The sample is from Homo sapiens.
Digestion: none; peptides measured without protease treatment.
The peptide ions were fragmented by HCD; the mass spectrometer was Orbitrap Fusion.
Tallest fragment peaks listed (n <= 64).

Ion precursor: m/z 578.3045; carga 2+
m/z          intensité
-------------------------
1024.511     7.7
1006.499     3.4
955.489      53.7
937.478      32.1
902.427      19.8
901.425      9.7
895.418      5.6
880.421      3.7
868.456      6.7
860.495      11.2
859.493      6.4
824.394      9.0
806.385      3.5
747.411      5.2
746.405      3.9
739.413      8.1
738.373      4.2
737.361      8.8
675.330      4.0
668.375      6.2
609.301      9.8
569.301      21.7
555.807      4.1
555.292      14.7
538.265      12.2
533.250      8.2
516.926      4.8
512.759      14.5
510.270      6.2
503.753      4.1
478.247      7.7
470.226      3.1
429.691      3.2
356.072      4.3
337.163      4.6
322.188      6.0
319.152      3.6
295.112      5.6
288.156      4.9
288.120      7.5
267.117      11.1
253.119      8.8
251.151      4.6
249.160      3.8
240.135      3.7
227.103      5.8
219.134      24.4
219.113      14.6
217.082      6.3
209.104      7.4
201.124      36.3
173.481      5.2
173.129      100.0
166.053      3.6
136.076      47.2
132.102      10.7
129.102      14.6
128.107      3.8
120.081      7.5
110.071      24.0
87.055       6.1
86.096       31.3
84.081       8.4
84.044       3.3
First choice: SLSEALHAQSL (high)
Mods: none; Monoisotopic mass: 1154.5932 Da; Precursor error: +1.1 ppm; Matched intensity: 62%; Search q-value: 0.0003; Protein match: Centrosomal protein of 78 kDa (CEP78, Q5JTW2); Residues the ladder does not order: S1-L2, H7-Q9
Fragment matches: {"132.102": "y1", "219.134": "y2", "555.292": "y5", "668.375": "y6", "739.413": "y7", "868.456": "y8", "955.489": "y9", "478.247": "y9^2+", "201.124": "b2", "288.156": "b3", "937.478": "b9", "1024.511": "b10", "512.759": "b10^2+", "538.265": "y5-17", "470.226": "b5-18", "1006.499": "b10-18", "503.753": "b10-18^2+", "173.129": "a2", "569.301": "prec-18^2+", "209.104": "int(HA)", "217.082": "int(SE)", "251.151": "int(LH)", "288.120": "int(SEA)", "322.188": "int(ALH)", "337.163": "int(HAQ)", "84.044": "imm(E-18)", "86.096": "imm(L/I)", "110.071": "imm(H)"}